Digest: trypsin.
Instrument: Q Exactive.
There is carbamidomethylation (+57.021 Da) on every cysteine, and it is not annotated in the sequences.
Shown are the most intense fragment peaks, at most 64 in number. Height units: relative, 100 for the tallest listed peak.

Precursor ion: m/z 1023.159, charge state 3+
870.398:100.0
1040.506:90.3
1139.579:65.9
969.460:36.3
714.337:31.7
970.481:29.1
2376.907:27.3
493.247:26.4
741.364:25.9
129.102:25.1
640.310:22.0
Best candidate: IKEEQGQIDEAADLMQEVAVETFGSMAK 90%
Modifications: none; Formula: C130H211N33O48S2; Calculated mass: 3066.4526 Da; Bonds covered: 8 of 27; Stretches of unproven order: I1-D13, L14-E17, G24-K28
Assignments: y(5) = 493.247, y(6) = 640.310, y(7) = 741.364, y(8) = 870.398, y(9) = 969.460, y(10) = 1040.506, y(11) = 1139.579, b(13)++ = 714.337, y(1)-H2O = 129.102